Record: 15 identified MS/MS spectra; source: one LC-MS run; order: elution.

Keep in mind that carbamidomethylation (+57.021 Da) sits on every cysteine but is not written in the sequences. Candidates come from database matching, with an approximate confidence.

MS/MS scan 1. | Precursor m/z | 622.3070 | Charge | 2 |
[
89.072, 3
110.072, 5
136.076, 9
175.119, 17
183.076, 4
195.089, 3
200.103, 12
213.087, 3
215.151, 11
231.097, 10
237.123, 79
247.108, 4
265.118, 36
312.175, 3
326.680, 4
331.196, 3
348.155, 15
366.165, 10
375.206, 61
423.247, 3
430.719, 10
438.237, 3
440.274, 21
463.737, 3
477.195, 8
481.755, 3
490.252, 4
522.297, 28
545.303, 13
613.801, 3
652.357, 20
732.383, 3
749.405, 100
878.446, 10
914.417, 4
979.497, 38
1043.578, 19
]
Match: TYTEPPDKHR 0.99
Mods: none | Mass error: +0.1 ppm | Backbone bonds with an ion: 7 of 9 | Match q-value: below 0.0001 | Protein: Acyl-CoA thioesterase II (FRAAL3002, Q0RLF8) | Residues the ladder does not order: T1-Y2, P6-D7
Peak assignments: H immonium at 110.07, Y immonium at 136.08, y1 at 175.12, internal-PD at 213.09, internal-TE at 231.10, a2 at 237.12, b2-H2O at 247.11, b2 at 265.12, y2 at 312.18, y5^2+ at 326.68, b3-H2O at 348.16, b3 at 366.17, y6^2+ at 375.21, y3-NH3 at 423.25, y7-H2O^2+ at 430.72, internal-PPDK at 438.24, y3 at 440.27, b4-H2O at 477.20, y8^2+ at 490.25, precursor-NH3^2+ at 613.80, y5 at 652.36, y6-NH3 at 732.38, y6 at 749.41, y7 at 878.45, b8-H2O at 914.42, y8 at 979.50

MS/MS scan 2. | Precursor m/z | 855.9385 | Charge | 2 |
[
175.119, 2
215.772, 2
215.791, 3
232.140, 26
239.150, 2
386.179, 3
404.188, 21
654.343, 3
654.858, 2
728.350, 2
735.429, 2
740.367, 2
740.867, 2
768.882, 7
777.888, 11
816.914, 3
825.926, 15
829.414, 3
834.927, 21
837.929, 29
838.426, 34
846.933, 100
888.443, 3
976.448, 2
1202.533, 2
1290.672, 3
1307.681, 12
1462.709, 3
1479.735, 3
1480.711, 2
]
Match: VRPRPEPFAAADGDGR 0.90
Mods: none | Mass error: +1.6 ppm | Backbone bonds with an ion: 6 of 15 | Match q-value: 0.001 | Protein: Glutathionylspermidine synthase pre-ATP-grasp-like domain-containing protein (FRAAL4656, Q0RGT8) | Residues the ladder does not order: V1-R2, P3-R4, P5-E6, P7-D12, G13-D14
Peak assignments: y1 at 175.12, y2 at 232.14, b2-NH3 at 239.15, y4-H2O at 386.18, y4 at 404.19, b12^2+ at 654.34, y14^2+ at 728.35, b6 at 735.43, b14^2+ at 740.37, b14^2+ isotope at 740.87, b15^2+ at 768.88, precursor-H2O^2+ at 846.93, y10 at 976.45, y12 at 1202.53, b12-NH3 at 1290.67, b12 at 1307.68, b14-NH3 at 1462.71, b14 at 1479.74

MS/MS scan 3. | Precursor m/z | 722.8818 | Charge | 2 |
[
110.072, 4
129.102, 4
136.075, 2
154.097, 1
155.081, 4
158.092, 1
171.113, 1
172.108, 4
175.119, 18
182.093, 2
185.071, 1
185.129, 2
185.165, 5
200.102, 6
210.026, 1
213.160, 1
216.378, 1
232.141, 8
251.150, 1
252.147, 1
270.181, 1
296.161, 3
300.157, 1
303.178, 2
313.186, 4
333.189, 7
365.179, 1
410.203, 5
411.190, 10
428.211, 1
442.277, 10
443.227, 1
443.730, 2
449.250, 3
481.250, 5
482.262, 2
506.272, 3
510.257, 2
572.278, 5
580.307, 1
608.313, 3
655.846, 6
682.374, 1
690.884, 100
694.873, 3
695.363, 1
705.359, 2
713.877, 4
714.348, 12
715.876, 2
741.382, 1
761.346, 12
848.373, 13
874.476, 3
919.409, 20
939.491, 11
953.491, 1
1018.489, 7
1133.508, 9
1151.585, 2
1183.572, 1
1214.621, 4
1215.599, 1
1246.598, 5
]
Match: VIGVDRSPDM(+15.99)LAR 0.90
Mods: oxidation on M10 | Mass error: -0.9 ppm | Backbone bonds with an ion: 5 of 12 | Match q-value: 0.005 | Protein: Methyltransferase (FRAAL5015, Q0RFT6) | Residues the ladder does not order: V1-I2, V4-D5, R6-D9, M10-A12
Peak assignments: y1-NH3 at 158.09, y1 at 175.12, a2 at 185.17, b2 at 213.16, b3 at 270.18, y4-CH4SO at 442.28, y8-CH4SO^2+ at 449.25, y8^2+ at 481.25, y4 at 506.27, precursor-CH4SO^2+ at 690.88, precursor-H2O^2+ at 713.88, b9 at 939.49, y11-NH3 at 1215.60

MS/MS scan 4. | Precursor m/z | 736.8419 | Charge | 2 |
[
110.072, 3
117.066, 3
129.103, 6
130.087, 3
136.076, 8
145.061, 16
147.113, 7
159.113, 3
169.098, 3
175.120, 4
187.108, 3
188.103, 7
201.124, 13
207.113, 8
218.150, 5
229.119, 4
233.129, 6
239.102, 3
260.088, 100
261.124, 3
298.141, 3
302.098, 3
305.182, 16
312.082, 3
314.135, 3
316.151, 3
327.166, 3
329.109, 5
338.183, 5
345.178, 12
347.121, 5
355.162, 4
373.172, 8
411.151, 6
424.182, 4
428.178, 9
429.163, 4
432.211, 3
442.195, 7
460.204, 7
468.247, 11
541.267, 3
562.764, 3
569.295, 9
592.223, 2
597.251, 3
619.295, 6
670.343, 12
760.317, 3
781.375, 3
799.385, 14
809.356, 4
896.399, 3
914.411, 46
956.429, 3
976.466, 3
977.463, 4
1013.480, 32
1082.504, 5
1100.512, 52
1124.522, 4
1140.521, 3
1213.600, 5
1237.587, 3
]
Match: SGDLSVDETTYSAK 0.99
Mods: none | Mass error: +1.0 ppm | Backbone bonds with an ion: 12 of 13 | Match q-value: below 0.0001 | Protein: Transcriptional regulatory protein glnR (FRAAL0936, Q0RS63) | Residues the ladder does not order: S1-G2
Peak assignments: a2 at 117.07, y1-H2O at 129.10, y1-NH3 at 130.09, Y immonium at 136.08, b2 at 145.06, y1 at 147.11, internal-SV-CO at 159.11, internal-SV-H2O at 169.10, internal-SV at 187.11, y2-NH3 at 201.12, y2 at 218.15, internal-DL at 229.12, b3 at 260.09, internal-DLS-H2O at 298.14, y3 at 305.18, internal-DLS at 316.15, a4 at 345.18, b4-H2O at 355.16, b4 at 373.17, a5 at 432.21, b5-H2O at 442.20, b5 at 460.20, y4 at 468.25, b6-H2O at 541.27, y5 at 569.30, y6 at 670.34, y7-H2O at 781.38, y7 at 799.39, y8-H2O at 896.40, y8 at 914.41, y9 at 1013.48, y10-H2O at 1082.50, y10 at 1100.51, y11 at 1213.60

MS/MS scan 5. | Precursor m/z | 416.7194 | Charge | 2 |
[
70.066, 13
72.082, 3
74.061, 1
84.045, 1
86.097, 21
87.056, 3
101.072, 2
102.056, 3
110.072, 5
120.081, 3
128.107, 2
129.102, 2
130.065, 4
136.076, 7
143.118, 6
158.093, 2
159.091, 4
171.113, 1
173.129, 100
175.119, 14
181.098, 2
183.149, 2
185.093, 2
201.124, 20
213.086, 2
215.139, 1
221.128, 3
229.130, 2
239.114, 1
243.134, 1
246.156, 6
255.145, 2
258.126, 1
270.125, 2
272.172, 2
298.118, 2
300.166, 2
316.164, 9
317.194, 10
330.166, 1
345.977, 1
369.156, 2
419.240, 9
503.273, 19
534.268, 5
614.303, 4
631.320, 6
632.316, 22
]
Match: SLEWAAR 0.99
Mods: none | Mass error: +0.4 ppm | Backbone bonds with an ion: 5 of 6 | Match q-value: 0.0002 | Protein: ATP-grasp domain-containing protein (FRAAL4655, Q0RGT9) | Residues the ladder does not order: S1-L2
Peak assignments: E-H2O immonium at 84.05, L/I immonium at 86.10, E immonium at 102.06, y1-NH3 at 158.09, W immonium at 159.09, a2 at 173.13, y1 at 175.12, b2 at 201.12, internal-LE-CO at 215.14, y2-NH3 at 229.13, internal-LE at 243.13, y2 at 246.16, internal-WA at 258.13, y3-NH3 at 300.17, y3 at 317.19, b3 at 330.17, y4 at 503.27, y5-H2O at 614.30, y5 at 632.32

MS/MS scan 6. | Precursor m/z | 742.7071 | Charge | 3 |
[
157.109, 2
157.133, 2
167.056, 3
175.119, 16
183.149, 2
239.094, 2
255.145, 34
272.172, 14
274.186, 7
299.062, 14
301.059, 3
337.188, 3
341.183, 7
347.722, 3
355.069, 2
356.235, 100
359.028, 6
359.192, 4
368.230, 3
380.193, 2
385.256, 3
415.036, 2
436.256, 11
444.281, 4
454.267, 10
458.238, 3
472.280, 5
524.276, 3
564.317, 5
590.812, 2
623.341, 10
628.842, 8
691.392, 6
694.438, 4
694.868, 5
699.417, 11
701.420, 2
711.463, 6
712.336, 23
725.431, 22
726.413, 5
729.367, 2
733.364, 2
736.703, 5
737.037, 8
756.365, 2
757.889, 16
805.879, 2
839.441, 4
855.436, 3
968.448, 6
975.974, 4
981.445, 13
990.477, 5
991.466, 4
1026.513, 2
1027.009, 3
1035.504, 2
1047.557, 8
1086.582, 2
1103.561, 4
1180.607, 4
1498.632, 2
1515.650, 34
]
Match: RGPSQADGPDAAGGYDPLGIRR 0.90
Mods: none | Mass error: +2.6 ppm | Backbone bonds with an ion: 6 of 21 | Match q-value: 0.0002 | Protein: FHA domain-containing protein (FRAAL6520, Q0RBP1) | Residues the ladder does not order: G2-D7, P9-D10, A11-D16, P17-R21
Peak assignments: y1-H2O at 157.11, y1 at 175.12, y6-NH3^2+ at 347.72, y6^2+ at 356.24, y12^2+ at 623.34, y6-NH3 at 694.44, y6 at 711.46, b7 at 712.34, y14^2+ at 729.37, precursor-H2O^3+ at 736.70, precursor-NH3^3+ at 737.04, y15^2+ at 757.89, b10 at 981.45, b21^2+ at 1026.51, b21^2+ isotope at 1027.01, y21^2+ at 1035.50, y10-NH3 at 1086.58, b16-NH3 at 1498.63, b16 at 1515.65

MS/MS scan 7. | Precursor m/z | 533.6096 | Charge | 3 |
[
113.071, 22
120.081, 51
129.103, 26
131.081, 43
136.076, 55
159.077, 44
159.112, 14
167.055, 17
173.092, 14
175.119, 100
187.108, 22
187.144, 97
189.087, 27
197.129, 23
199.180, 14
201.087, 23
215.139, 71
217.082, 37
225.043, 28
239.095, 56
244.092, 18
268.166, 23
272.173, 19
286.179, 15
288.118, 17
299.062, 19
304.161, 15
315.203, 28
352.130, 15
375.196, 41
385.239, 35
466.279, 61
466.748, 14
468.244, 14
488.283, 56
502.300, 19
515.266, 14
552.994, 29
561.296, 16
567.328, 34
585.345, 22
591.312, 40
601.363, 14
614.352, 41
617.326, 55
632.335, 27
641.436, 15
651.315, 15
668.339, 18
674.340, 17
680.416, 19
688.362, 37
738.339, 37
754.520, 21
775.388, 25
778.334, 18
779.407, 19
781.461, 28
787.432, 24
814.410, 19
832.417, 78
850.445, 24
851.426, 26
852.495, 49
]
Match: VSVNGGPGVGSAELAER 0.99
Mods: none | Mass error: +0.6 ppm | Backbone bonds with an ion: 11 of 16 | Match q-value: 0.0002 | Protein: SnoaL-like polyketide cyclase (FRAAL4775, Q0RGH1) | Residues the ladder does not order: V1-S2, N4-G8
Peak assignments: a2 at 159.11, y1 at 175.12, b2 at 187.11, b3-H2O at 268.17, b3 at 286.18, internal-SAE at 288.12, y2 at 304.16, y3 at 375.20, y4 at 488.28, y5 at 617.33, b8-NH3 at 651.32, b8 at 668.34, y6 at 688.36, y7 at 775.39, y8-H2O at 814.41, y8 at 832.42

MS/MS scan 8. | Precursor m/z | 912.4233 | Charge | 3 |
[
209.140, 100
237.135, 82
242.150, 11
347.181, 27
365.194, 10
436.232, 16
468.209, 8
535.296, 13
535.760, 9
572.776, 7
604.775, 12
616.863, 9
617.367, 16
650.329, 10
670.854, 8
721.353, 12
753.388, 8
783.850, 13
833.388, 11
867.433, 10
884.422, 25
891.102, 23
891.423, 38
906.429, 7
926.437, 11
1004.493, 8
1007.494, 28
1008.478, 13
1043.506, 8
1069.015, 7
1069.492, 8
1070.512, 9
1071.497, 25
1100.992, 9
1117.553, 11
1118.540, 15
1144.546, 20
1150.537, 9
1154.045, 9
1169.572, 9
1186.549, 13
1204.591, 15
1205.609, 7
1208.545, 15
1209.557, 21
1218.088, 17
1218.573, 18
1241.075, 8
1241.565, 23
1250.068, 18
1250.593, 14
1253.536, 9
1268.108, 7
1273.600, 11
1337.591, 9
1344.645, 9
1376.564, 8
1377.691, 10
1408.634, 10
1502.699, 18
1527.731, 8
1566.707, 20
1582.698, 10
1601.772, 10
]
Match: HVQAVDAYWVSAAEHGM(+15.99)NASTFTAR 0.99
Mods: oxidation on M17 | Mass error: -2.8 ppm | Backbone bonds with an ion: 15 of 24 | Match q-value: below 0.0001 | Protein: Putative citrate synthase 2 (FRAAL0109, Q0RUF1) | Residues the ladder does not order: H1-V2, S11-A12, G16-M17, A19-R25
Peak assignments: a2 at 209.14, b2 at 237.14, b3-H2O at 347.18, b3 at 365.19, b4 at 436.23, b5 at 535.30, b9^2+ at 535.76, y11-CH4SO^2+ at 572.78, y11^2+ at 604.78, b6 at 650.33, b7 at 721.35, y7 at 753.39, y15^2+ at 783.85, y16^2+ at 833.39, y8 at 867.43, b8 at 884.42, precursor-H2O^3+ at 906.43, y17^2+ at 926.44, y10-CH4SO at 1007.49, b9 at 1070.51, y10 at 1071.50, y20^2+ at 1100.99, y11-CH4SO at 1144.55, y21^2+ at 1150.54, b10 at 1169.57, y11 at 1208.55, y11 isotope at 1209.56, y23-H2O^2+ at 1241.08, y23-NH3^2+ at 1241.57, y23^2+ at 1250.07, y12-CH4SO at 1273.60, y12 at 1337.59, y13 at 1408.63, y15-CH4SO at 1502.70, b14 at 1527.73, y15 at 1566.71, y16-CH4SO at 1601.77

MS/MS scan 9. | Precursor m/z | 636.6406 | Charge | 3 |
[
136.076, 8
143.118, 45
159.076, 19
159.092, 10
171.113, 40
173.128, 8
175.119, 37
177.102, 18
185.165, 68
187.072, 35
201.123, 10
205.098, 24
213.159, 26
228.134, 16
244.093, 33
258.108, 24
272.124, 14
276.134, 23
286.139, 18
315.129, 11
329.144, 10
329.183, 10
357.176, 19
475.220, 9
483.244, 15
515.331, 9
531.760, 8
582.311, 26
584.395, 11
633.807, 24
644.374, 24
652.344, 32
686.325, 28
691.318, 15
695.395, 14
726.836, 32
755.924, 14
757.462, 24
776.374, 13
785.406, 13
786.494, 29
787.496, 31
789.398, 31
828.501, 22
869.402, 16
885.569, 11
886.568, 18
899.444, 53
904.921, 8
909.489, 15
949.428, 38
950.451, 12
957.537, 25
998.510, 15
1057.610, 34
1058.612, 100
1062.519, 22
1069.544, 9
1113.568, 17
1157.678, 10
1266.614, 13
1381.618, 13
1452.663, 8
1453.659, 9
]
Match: VAGEVADGFLCHGFTTAR 0.99
Mods: only the fixed ones | Mass error: +0.2 ppm | Backbone bonds with an ion: 12 of 17 | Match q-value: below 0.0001 | Protein: Luciferase-like domain-containing protein (FRAAL3969, Q0RIQ6) | Residues the ladder does not order: G8-F9, G13-A17
Peak assignments: a2 at 143.12, b2 at 171.11, y1 at 175.12, b3 at 228.13, internal-ADG at 244.09, internal-AGE at 258.11, internal-GEV at 286.14, a4 at 329.18, b4 at 357.18, y8^2+ at 475.22, y9^2+ at 531.76, y11^2+ at 633.81, y6 at 652.34, y12^2+ at 691.32, y13^2+ at 726.84, y14^2+ at 776.37, y7 at 789.40, y16^2+ at 869.40, y17^2+ at 904.92, y8 at 949.43, y9 at 1062.52, y11 at 1266.61, y12 at 1381.62, y13 at 1452.66, y13 isotope at 1453.66

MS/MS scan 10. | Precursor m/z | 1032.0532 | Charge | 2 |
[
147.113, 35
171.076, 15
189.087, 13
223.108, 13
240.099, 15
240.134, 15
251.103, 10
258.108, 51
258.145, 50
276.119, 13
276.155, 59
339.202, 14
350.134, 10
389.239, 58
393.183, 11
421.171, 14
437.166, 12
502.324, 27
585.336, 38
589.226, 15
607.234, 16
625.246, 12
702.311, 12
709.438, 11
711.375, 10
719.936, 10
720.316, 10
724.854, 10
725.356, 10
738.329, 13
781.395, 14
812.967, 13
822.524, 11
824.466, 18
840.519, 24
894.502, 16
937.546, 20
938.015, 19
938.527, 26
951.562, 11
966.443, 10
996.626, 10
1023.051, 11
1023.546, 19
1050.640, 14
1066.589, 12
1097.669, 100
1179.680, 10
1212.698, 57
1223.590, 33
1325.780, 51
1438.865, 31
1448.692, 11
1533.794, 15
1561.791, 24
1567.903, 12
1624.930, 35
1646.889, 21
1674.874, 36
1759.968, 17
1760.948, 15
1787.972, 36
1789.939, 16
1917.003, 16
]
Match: STSYGELLDTRPQIIIEK 0.99
Mods: none | Mass error: -1.4 ppm | Backbone bonds with an ion: 15 of 17 | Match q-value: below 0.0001 | Protein: Large ribosomal subunit protein uL13 (rplM, Q0RRN9) | Residues the ladder does not order: S1-T2, P12-Q13
Peak assignments: y1 at 147.11, b2-H2O at 171.08, b2 at 189.09, internal-SY-CO at 223.11, internal-SY at 251.10, b3-H2O at 258.11, y2-H2O at 258.15, b3 at 276.12, y2 at 276.16, internal-PQI at 339.20, internal-YGE at 350.13, y3 at 389.24, b4-H2O at 421.17, internal-SYGE at 437.17, y4 at 502.32, b6-H2O at 607.23, b6 at 625.25, y12^2+ at 719.94, b7-H2O at 720.32, b13^2+ at 724.85, b13^2+ isotope at 725.36, b7 at 738.33, b14^2+ at 781.40, y14^2+ at 812.97, y7 at 840.52, y15^2+ at 894.50, y16^2+ at 938.02, b9 at 966.44, y8 at 996.63, precursor-H2O^2+ at 1023.05, precursor-NH3^2+ at 1023.55, y9 at 1097.67, y10 at 1212.70, b11 at 1223.59, y11 at 1325.78, y12 at 1438.87, b13 at 1448.69, a14 at 1533.79, b14 at 1561.79, y13 at 1567.90, y14 at 1624.93, b15 at 1674.87, b17 at 1917.00

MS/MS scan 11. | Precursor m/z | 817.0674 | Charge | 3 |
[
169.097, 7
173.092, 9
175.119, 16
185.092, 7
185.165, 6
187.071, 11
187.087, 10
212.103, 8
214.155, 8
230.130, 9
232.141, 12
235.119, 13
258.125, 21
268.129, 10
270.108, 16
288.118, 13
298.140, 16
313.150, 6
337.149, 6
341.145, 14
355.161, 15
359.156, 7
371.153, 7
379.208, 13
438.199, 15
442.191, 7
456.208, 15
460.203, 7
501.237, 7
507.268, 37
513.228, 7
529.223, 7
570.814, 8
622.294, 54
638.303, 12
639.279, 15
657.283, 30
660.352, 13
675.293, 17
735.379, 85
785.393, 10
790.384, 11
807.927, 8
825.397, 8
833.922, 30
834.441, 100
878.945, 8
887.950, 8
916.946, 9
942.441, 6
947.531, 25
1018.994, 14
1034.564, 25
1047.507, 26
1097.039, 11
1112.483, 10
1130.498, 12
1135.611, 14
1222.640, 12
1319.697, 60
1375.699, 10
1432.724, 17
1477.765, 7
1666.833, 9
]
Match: GETATSGAPAEGTPSTSLVLDQFGR 0.99
Mods: none | Mass error: +1.4 ppm | Backbone bonds with an ion: 18 of 24 | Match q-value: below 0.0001 | Protein: ATP-dependent protease, Hsp 100, part of multi-chaperone system with DnaK, DnaJ, and GrpE (clpB, Q0RB85) | Residues the ladder does not order: G1-E2, S6-A8, P9-E11, G12-T13
Peak assignments: internal-AP at 169.10, internal-TA at 173.09, y1 at 175.12, internal-PS at 185.09, b2 at 187.07, y2 at 232.14, b3-H2O at 270.11, b3 at 288.12, internal-PAE at 298.14, internal-SGAP at 313.15, b4-H2O at 341.15, internal-PAEG at 355.16, b4 at 359.16, y3 at 379.21, b5-H2O at 442.19, internal-PAEGT at 456.21, b5 at 460.20, y4 at 507.27, b6-H2O at 529.22, y5 at 622.29, b8-H2O at 657.28, y12^2+ at 660.35, b8 at 675.29, y6 at 735.38, y7 at 834.44, y17-H2O^2+ at 878.95, y17^2+ at 887.95, y8 at 947.53, y9 at 1034.56, b13-H2O at 1112.48, b13 at 1130.50, y10 at 1135.61, y11 at 1222.64, y12 at 1319.70, y14 at 1477.77

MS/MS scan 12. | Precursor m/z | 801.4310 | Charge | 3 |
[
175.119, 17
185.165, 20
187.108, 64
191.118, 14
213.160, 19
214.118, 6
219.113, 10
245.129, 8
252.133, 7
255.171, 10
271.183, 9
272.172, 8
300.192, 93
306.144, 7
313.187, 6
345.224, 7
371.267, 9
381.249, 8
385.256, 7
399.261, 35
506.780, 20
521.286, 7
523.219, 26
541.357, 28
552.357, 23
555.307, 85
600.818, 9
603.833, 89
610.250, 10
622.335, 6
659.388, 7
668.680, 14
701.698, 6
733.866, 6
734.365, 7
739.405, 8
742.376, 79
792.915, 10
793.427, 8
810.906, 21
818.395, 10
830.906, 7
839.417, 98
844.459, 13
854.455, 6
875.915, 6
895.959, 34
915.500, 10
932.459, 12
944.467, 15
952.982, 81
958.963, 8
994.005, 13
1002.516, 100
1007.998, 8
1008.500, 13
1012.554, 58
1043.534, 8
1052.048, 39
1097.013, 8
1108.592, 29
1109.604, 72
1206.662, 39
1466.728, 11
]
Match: SVLVVNIGHPGENPWFDRLPR 0.99
Mods: none | Mass error: +2.4 ppm | Backbone bonds with an ion: 13 of 20 | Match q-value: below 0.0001 | Protein: NADH dehydrogenase/NAD(P)H nitroreductase (FRAAL5471, Q0REK4) | Residues the ladder does not order: S1-V2, P10-E12, N13-D17
Peak assignments: y1 at 175.12, internal-VL-CO at 185.17, b2 at 187.11, internal-VL at 213.16, internal-VN at 214.12, y4^2+ at 271.18, y2 at 272.17, b3 at 300.19, internal-VVN at 313.19, a4 at 371.27, b4-H2O at 381.25, y3 at 385.26, b4 at 399.26, y4 at 541.36, y9^2+ at 600.82, y18^3+ at 701.70, y12-NH3^2+ at 733.87, y12-NH3^2+ isotope at 734.37, y12^2+ at 742.38, y13^2+ at 810.91, y14-NH3^2+ at 830.91, y14^2+ at 839.42, y15^2+ at 895.96, y16-NH3^2+ at 944.47, y16^2+ at 952.98, y17-NH3^2+ at 994.01, y17^2+ at 1002.52, y18-NH3^2+ at 1043.53, y18^2+ at 1052.05, y19^2+ at 1108.59, y12-NH3 at 1466.73

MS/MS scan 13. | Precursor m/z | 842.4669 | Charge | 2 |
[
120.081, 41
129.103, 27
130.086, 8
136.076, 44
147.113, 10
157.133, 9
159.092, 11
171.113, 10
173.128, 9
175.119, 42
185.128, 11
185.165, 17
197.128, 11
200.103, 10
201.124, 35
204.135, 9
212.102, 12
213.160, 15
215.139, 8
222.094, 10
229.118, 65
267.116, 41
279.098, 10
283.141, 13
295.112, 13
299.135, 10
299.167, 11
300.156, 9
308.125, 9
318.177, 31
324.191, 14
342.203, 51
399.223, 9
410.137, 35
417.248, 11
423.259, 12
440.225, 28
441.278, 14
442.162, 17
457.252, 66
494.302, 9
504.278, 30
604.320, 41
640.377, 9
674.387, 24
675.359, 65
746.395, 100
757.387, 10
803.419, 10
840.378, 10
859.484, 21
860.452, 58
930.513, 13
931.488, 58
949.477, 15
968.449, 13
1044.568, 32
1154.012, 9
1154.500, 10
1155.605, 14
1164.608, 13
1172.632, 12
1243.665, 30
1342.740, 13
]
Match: EVIVAQLAGEGLSVNGK 0.99
Mods: none | Mass error: -0.6 ppm | Backbone bonds with an ion: 14 of 16 | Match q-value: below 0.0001 | Protein: DUF124 domain-containing protein (FRAAL4476, Q0RHB3) | Residues the ladder does not order: E1-V2, G11-L12
Peak assignments: y1-H2O at 129.10, y1-NH3 at 130.09, y1 at 147.11, a2 at 201.12, y2 at 204.14, b2 at 229.12, internal-EGL at 300.16, y3 at 318.18, b3-H2O at 324.19, b3 at 342.20, y4 at 417.25, b4-H2O at 423.26, b4 at 441.28, b5-H2O at 494.30, y5 at 504.28, b6 at 640.38, y7 at 674.39, y8 at 803.42, y9 at 860.45, y10 at 931.49, y11 at 1044.57, y12-NH3 at 1155.61, y12 at 1172.63, y13 at 1243.67, y14 at 1342.74

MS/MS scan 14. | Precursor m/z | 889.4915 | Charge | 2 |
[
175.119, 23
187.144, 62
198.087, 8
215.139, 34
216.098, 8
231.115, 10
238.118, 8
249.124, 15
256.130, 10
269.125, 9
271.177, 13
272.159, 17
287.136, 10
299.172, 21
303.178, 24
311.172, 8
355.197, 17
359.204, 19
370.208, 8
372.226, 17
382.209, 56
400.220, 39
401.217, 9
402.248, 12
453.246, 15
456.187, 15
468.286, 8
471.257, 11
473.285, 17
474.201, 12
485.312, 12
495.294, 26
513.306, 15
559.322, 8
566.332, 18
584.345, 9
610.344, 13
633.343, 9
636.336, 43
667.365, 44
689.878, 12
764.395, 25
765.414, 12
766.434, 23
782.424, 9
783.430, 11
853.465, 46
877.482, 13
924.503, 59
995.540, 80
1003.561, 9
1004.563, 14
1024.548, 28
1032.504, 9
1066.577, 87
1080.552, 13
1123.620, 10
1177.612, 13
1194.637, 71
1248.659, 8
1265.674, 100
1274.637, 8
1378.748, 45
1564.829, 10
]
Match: TLGGAIAQAAASVGHAVGAR 0.99
Mods: none | Mass error: +5.0 ppm | Backbone bonds with an ion: 16 of 19 | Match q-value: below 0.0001 | Protein: Pyruvate kinase (pykA, Q0RH54) | Residues the ladder does not order: T1-L2, G4-A5, G18-A19
Peak assignments: y1 at 175.12, a2 at 187.14, b2 at 215.14, b3 at 272.16, internal-LGGA at 299.17, y3 at 303.18, b4-H2O at 311.17, a5 at 372.23, b5-H2O at 382.21, b5 at 400.22, y4 at 402.25, y5 at 473.29, a6 at 485.31, b6-H2O at 495.29, b6 at 513.31, b7-H2O at 566.33, b7 at 584.35, y6 at 610.34, y14^2+ at 633.34, y7 at 667.37, y15^2+ at 689.88, y8 at 766.43, y18^2+ at 782.42, b9 at 783.43, y9 at 853.47, y10 at 924.50, y11 at 995.54, y12 at 1066.58, y13-NH3 at 1177.61, y13 at 1194.64, y14 at 1265.67, y15 at 1378.75
Probable co-eluting peptide: TLGEPSAVFLGAPGTYAK, charge 2, m/z 889.97; its peaks: y6 at 636.34, y8 at 764.40, y9 at 877.48, y10 at 1024.55, y11 at 1123.62

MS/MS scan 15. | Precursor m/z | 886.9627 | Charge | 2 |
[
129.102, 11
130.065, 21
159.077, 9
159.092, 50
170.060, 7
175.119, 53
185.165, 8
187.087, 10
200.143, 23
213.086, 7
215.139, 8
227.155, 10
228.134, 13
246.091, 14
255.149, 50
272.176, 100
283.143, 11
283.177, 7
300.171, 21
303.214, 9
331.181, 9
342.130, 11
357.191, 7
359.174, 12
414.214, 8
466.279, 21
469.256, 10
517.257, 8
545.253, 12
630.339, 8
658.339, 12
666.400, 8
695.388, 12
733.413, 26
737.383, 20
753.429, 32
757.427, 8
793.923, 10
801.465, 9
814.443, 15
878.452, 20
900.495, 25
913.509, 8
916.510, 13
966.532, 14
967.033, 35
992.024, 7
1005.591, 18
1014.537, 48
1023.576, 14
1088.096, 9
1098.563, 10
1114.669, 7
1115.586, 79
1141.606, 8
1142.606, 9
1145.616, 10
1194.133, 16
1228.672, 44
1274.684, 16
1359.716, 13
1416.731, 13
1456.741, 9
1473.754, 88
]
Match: WLGGMLTNFSTVYKR 0.99
Mods: none | Mass error: +1.6 ppm | Backbone bonds with an ion: 13 of 14 | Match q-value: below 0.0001 | Protein: Small ribosomal subunit protein uS2 (rpsB, Q0RDQ4) | Residues the ladder does not order: T11-V12
Peak assignments: W immonium at 159.09, y1 at 175.12, internal-LT at 215.14, internal-LGG at 228.13, internal-GGM at 246.09, a2 at 272.18, b2 at 300.17, y2 at 303.21, b3 at 357.19, internal-LGGM at 359.17, b4 at 414.21, y3 at 466.28, a5 at 517.26, b5 at 545.25, b6 at 658.34, y5 at 666.40, y13^2+ at 737.38, y6 at 753.43, y14^2+ at 793.92, precursor-NH3^2+ at 878.45, y7 at 900.50, y8 at 1014.54, y9-NH3 at 1098.56, y9 at 1115.59, y10 at 1228.67, y11 at 1359.72, y12 at 1416.73, y13 at 1473.75

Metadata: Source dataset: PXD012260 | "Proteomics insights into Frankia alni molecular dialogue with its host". The material is from Frankia alni ACN14a. Sample details: strain: ACN14a. Protease for the digest: trypsin. Data were collected on Q Exactive.